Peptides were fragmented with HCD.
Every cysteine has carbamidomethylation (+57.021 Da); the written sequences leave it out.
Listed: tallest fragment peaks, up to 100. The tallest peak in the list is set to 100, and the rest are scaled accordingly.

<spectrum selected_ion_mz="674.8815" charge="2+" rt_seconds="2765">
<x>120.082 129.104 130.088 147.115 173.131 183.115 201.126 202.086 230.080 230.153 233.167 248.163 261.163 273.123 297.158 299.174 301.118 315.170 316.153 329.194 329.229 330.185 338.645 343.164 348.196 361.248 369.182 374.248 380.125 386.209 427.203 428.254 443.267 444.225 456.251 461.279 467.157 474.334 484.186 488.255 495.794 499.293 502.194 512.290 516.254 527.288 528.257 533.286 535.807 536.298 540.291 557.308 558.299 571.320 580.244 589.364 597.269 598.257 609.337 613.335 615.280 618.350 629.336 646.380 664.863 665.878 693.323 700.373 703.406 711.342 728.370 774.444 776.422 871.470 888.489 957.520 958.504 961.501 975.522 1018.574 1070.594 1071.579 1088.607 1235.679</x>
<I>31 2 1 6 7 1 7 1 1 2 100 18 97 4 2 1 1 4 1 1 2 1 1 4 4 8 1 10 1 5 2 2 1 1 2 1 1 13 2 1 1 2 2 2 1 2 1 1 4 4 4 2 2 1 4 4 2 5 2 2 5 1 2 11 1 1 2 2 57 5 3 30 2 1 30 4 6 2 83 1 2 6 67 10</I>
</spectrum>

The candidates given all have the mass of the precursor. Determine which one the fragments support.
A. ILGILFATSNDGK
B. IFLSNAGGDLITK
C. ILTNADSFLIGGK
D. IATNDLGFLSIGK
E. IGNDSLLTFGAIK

B - IFLSNAGGDLITK. For the b and y ions, the match counts are 3 for A, 15 for B, 4 for C, 2 for D and 3 for E.

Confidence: very strong, 99%
Annotated peaks: {"imm(F)": 120.082, "y1-H2O": 129.104, "y1-NH3": 130.088, "y1": 147.115, "internal-LS-CO": 173.131, "internal-LS-H2O": 183.115, "internal-LS": 201.126, "internal-SN": 202.086, "internal-GGD": 230.080, "y2-H2O": 230.153, "a2": 233.167, "y2": 248.163, "b2": 261.163, "internal-SNA": 273.123, "internal-LSN-H2O": 297.158, "internal-AGGD": 301.118, "internal-LSN": 315.170, "internal-FLS-H2O": 330.185, "internal-GGDL": 343.164, "internal-FLS": 348.196, "y3": 361.248, "b3": 374.248, "internal-LSNA": 386.209, "b4-H2O": 443.267, "b4": 461.279, "y4": 474.334, "y11-H2O++": 535.807, "y11-NH3++": 536.298, "b5-NH3": 558.299, "y5": 589.364, "y12-H2O++": 609.337, "b6-NH3": 629.336, "y6": 646.380, "parent-H2O++": 665.878, "y7": 703.406, "y8": 774.444, "y9-NH3": 871.470, "y9": 888.489, "y10-NH3": 958.504, "y10": 975.522, "y11-H2O": 1070.594, "y11-NH3": 1071.579, "y11": 1088.607, "y12": 1235.679}